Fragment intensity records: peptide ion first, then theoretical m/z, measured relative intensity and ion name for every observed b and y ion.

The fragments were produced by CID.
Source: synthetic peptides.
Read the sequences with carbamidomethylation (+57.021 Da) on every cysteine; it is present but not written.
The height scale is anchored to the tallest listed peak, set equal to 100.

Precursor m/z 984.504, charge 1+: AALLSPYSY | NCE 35
432.177 2 y3+
456.282 6 b5+
529.229 100 y4+
553.334 2 b6+
616.261 40 y5+
716.398 15 b7+
729.345 13 y6+
803.430 37 b8+
842.429 13 y7+
913.467 2 y8+

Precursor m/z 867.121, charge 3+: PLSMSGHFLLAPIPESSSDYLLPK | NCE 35
357.250 4 y3+
429.217 2 b4+
461.748 1 y8++
470.334 2 y4+
485.744 4 b9++
516.249 2 b5+
542.286 7 b10++
569.785 5 y10++
577.805 11 b11++
618.311 100 y11++
626.331 33 b12++
633.397 4 y5+
674.853 1 y12++
682.873 29 b13++
710.329 2 b7+
723.380 41 y13++
731.400 3 b14++
748.424 5 y6+
758.898 17 y14++
795.921 4 b15++
835.456 10 y7+
839.437 20 b16++
857.397 15 b8+
882.953 2 b17++
922.488 6 y8+
926.469 4 b18++
945.517 4 y17++
970.482 5 b9+
983.983 6 b19++
1009.520 10 y9+
1014.046 4 y18++
1042.557 4 y19++
1065.514 5 b20++
1083.566 74 b10+
1086.073 3 y20++
1122.056 19 b21++
1138.563 3 y10+
1151.593 7 y21++
1154.603 39 b11+
1178.598 36 b22++
1195.109 5 y22++
1235.615 60 y11+
1348.699 2 y12+
1364.740 34 b13+
1445.752 11 y13+

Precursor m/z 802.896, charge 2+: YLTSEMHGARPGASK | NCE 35
277.155 7 b2+
305.182 1 y3+
343.701 1 y7++
362.203 3 y4+
378.202 8 b3+
431.692 4 b7++
440.741 17 y9++
459.256 40 y5+
460.203 6 b8++
465.234 2 b4+
506.261 7 y10++
570.783 4 y11++
573.772 2 b10++
594.277 6 b5+
614.299 29 y12++
615.357 39 y6+
622.298 2 b11++
650.809 4 b12++
664.822 54 y13++
686.394 37 y7+
721.364 17 y14++
725.317 11 b6+
729.843 39 b14++
743.416 100 y8+
862.376 48 b7+
880.475 78 y9+
919.398 9 b8+
990.435 27 b9+
1011.515 51 y10+
1140.558 14 y11+
1146.536 68 b10+
1227.590 17 y12+
1300.610 1 b12+
1328.638 14 y13+
1371.647 5 b13+

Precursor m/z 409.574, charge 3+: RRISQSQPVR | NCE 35
157.108 9 b2++
175.119 56 y1+
186.124 7 y3++
213.650 7 b3++
257.166 9 b4++
274.187 2 y2+
313.210 9 b2+
321.196 9 b5++
364.712 16 b6++
371.240 87 y3+
401.214 13 y7++
428.741 82 b7++
457.756 4 y8++
477.267 38 b8++
499.299 13 y4+
513.326 53 b4+
526.802 100 b9++
535.807 24 y9++
586.331 18 y5+
714.389 2 y6+
801.421 2 y7+

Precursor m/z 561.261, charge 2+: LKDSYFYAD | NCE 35
205.082 26 y2+
242.186 17 b2+
304.158 1 b5++
357.213 12 b3+
368.145 38 y3+
444.245 59 b4+
459.224 14 b7++
494.742 71 b8++
504.719 5 y8++
515.214 78 y4+
607.309 74 b5+
678.277 24 y5+
754.377 91 b6+
765.309 6 y6+
880.336 23 y7+
917.440 100 b7+
988.477 60 b8+
1008.431 6 y8+

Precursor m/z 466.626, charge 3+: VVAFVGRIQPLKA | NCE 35
199.144 13 b2+
270.181 4 b3+
365.224 1 b7++
413.269 1 y7++
417.250 3 b4+
428.287 4 y4+
441.780 13 y8++
485.795 4 b9++
491.314 9 y9++
516.318 3 b5+
564.848 12 y10++
600.367 100 y11++
649.901 5 y12++
654.911 2 b12++

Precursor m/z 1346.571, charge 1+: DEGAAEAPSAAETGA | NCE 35
573.215 1 b6+
606.273 1 y7+
644.252 5 b7+
703.326 100 y8+
774.363 31 y9+
828.337 8 b9+
899.374 28 b10+
903.405 9 y10+
970.411 26 b11+
974.443 11 y11+
1045.480 2 y12+
1099.454 37 b12+
1102.501 9 y13+
1200.501 36 b13+
1231.544 2 y14+
1257.523 19 b14+

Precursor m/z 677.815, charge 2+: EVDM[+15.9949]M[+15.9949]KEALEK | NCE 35
276.155 17 y2+
389.239 17 y3+
460.277 42 y4+
506.246 67 y8++
563.760 83 y9++
589.319 17 y5+
604.762 75 b10++
613.294 100 y10++
638.216 17 b5+
717.414 8 y6+
864.450 17 y7+
895.354 8 b7+
966.391 8 b8+
1079.475 25 b9+
1126.512 17 y9+
1208.517 25 b10+

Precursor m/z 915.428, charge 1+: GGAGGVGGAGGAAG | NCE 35
300.130 1 b5+
399.199 6 b6+
403.194 1 y6+
456.220 2 b7+
460.215 4 y7+
513.242 3 b8+
517.237 27 y8+
584.279 10 b9+
616.305 8 y9+
641.300 6 b10+
673.326 8 y10+
698.322 13 b11+
730.348 21 y11+
769.359 50 b12+
801.385 12 y12+
840.396 100 b13+
858.406 5 y13+